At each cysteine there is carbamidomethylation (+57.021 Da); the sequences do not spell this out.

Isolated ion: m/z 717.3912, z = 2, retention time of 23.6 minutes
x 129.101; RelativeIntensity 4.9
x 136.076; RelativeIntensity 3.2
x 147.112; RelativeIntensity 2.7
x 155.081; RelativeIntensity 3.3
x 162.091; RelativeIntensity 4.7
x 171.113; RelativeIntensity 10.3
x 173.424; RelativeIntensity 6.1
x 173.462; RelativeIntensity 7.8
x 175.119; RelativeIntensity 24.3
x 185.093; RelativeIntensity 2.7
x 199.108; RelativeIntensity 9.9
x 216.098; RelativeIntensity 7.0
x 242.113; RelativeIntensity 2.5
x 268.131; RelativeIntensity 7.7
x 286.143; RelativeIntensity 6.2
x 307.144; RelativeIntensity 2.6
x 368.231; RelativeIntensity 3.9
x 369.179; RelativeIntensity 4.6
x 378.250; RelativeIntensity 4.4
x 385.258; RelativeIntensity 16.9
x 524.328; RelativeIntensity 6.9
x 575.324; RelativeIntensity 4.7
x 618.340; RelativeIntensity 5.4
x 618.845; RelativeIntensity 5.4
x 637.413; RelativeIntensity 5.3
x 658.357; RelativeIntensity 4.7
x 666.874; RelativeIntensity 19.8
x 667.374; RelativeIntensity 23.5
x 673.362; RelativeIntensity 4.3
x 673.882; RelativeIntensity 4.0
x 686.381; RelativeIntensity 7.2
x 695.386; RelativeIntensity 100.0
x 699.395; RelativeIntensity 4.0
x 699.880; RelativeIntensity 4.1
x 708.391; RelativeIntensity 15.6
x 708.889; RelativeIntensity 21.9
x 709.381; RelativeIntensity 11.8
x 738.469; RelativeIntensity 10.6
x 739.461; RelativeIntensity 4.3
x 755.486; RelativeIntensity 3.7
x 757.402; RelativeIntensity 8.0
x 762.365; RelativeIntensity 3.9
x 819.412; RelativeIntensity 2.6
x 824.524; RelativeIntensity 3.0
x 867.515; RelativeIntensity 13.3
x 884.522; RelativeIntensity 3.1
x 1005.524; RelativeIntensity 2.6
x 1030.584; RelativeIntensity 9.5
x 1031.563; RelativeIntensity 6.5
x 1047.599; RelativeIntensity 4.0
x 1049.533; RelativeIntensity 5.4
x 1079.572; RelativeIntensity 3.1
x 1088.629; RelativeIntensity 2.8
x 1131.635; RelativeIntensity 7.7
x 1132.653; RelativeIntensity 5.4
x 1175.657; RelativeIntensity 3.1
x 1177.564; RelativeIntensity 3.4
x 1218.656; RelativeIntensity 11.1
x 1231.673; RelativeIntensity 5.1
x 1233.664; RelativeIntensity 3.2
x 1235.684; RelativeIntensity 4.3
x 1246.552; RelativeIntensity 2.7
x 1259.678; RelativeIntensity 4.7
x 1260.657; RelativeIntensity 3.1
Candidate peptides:
* TPSTYETIRPLR, 99%
Modifications: none | Chemical formula: C63H104N18O20 | Theoretical neutral mass: 1432.7674 Da | Explained intensity: 54% | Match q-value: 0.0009 | Source protein: Cell shape-determining protein MreB (ppx, D5RDX3) | Residues: 71-82 | Protein's organism: Fusobacterium nucleatum | Precursor neutral mass: 1432.768 Da | Stretches of unproven order: T7-R9, P10-L11
Matched peaks:
x 129.101; RelativeIntensity 4.9; ann ?
x 136.076; RelativeIntensity 3.2; ann Imm-Y
x 147.112; RelativeIntensity 2.7; ann ?
x 155.081; RelativeIntensity 3.3; ann ?
x 162.091; RelativeIntensity 4.7; ann ?
x 171.113; RelativeIntensity 10.3; ann a2
x 173.424; RelativeIntensity 6.1; ann ?
x 173.462; RelativeIntensity 7.8; ann ?
x 175.119; RelativeIntensity 24.3; ann y1
x 185.093; RelativeIntensity 2.7; ann PS internal
x 199.108; RelativeIntensity 9.9; ann b2
x 216.098; RelativeIntensity 7.0; ann ?
x 242.113; RelativeIntensity 2.5; ann ?
x 268.131; RelativeIntensity 7.7; ann b3-18
x 286.143; RelativeIntensity 6.2; ann b3
x 307.144; RelativeIntensity 2.6; ann ?
x 368.231; RelativeIntensity 3.9; ann y3-17
x 369.179; RelativeIntensity 4.6; ann b4-18
x 378.250; RelativeIntensity 4.4; ann y6^2+
x 385.258; RelativeIntensity 16.9; ann y3
x 524.328; RelativeIntensity 6.9; ann y4-17
x 575.324; RelativeIntensity 4.7; ann ?
x 618.340; RelativeIntensity 5.4; ann y10^2+
x 618.845; RelativeIntensity 5.4; ann y10^2+ M+1
x 637.413; RelativeIntensity 5.3; ann y5-17
x 658.357; RelativeIntensity 4.7; ann y11-17^2+
x 666.874; RelativeIntensity 19.8; ann y11^2+
x 667.374; RelativeIntensity 23.5; ann y11^2+ M+1
x 673.362; RelativeIntensity 4.3; ann ?
x 673.882; RelativeIntensity 4.0; ann ?
x 686.381; RelativeIntensity 7.2; ann ?
x 695.386; RelativeIntensity 100.0; ann ?
x 699.395; RelativeIntensity 4.0; ann ?
x 699.880; RelativeIntensity 4.1; ann ?
x 708.391; RelativeIntensity 15.6; ann precursor-18^2+
x 708.889; RelativeIntensity 21.9; ann precursor-17^2+
x 709.381; RelativeIntensity 11.8; ann ?
x 738.469; RelativeIntensity 10.6; ann y6-17
x 739.461; RelativeIntensity 4.3; ann ?
x 755.486; RelativeIntensity 3.7; ann y6
x 757.402; RelativeIntensity 8.0; ann ?
x 762.365; RelativeIntensity 3.9; ann ?
x 819.412; RelativeIntensity 2.6; ann ?
x 824.524; RelativeIntensity 3.0; ann ?
x 867.515; RelativeIntensity 13.3; ann y7-17
x 884.522; RelativeIntensity 3.1; ann y7
x 1005.524; RelativeIntensity 2.6; ann ?
x 1030.584; RelativeIntensity 9.5; ann y8-17
x 1031.563; RelativeIntensity 6.5; ann ?
x 1047.599; RelativeIntensity 4.0; ann y8
x 1049.533; RelativeIntensity 5.4; ann b9
x 1079.572; RelativeIntensity 3.1; ann ?
x 1088.629; RelativeIntensity 2.8; ann ?
x 1131.635; RelativeIntensity 7.7; ann y9-17
x 1132.653; RelativeIntensity 5.4; ann ?
x 1175.657; RelativeIntensity 3.1; ann ?
x 1177.564; RelativeIntensity 3.4; ann ?
x 1218.656; RelativeIntensity 11.1; ann y10-17
x 1231.673; RelativeIntensity 5.1; ann a11
x 1233.664; RelativeIntensity 3.2; ann ?
x 1235.684; RelativeIntensity 4.3; ann y10
x 1246.552; RelativeIntensity 2.7; ann ?
x 1259.678; RelativeIntensity 4.7; ann b11
x 1260.657; RelativeIntensity 3.1; ann ?

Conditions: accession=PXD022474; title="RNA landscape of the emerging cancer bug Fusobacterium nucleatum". The sample analysed here came from Fusobacterium nucleatum subsp. nucleatum ATCC 23726. The sample: strain: ATCC 23726. Cleaved with trypsin. How were the spectra acquired? On Orbitrap Fusion, using HCD.